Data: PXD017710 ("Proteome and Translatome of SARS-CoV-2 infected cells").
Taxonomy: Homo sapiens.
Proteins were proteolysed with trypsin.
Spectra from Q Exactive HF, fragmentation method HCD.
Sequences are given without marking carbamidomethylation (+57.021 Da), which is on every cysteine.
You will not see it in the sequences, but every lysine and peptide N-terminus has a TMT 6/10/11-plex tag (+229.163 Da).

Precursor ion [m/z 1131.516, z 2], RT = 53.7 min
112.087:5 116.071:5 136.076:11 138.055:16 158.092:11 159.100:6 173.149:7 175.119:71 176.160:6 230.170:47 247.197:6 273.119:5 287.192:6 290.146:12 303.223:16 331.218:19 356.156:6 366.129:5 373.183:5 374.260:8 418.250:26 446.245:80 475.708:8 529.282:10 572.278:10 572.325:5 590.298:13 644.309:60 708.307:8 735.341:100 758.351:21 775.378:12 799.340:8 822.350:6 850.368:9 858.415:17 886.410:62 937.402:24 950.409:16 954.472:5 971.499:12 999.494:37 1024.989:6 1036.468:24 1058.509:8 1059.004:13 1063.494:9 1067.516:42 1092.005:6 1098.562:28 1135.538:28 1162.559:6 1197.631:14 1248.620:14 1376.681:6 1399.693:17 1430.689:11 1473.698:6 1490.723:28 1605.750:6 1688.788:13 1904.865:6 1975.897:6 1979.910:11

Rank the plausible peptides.
TDM[+15.9949]DNQIVVSDYAQM[+15.9949]DR
Confidence in the match: 99%

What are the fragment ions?
112.09 imm. R-NH3; 136.08 imm. Y; 158.09 y1-NH3+; 175.12 y1+; 230.17 intact tag; 273.12 y2-NH3+; 290.15 y2+; 303.22 a1+; 331.22 b1+; 366.13 internal SDY; 373.18 y3-CH4SO+; 418.25 a2+; 446.25 b2+; 529.28 b3-CH4SO+; 572.28 y5-CH4SO+; 644.31 b4-CH4SO+; 708.31 b4+; 735.34 y6-CH4SO+; 758.35 b5-CH4SO+; 799.34 y6+; 822.35 b5+; 850.37 y7-CH4SO+; 886.41 b6-CH4SO+; 937.40 y8-CH4SO+; 950.41 b6+; 999.49 b7-CH4SO+; 1036.47 y9-CH4SO+; 1063.49 b7+; 1098.56 b8-CH4SO+; 1135.54 y10-CH4SO+; 1162.56 b8+; 1197.63 b9-CH4SO+; 1248.62 y11-CH4SO+; 1376.68 y12-CH4SO+; 1399.69 b11-CH4SO+; 1490.72 y13-CH4SO+; 1605.75 y14-CH4SO+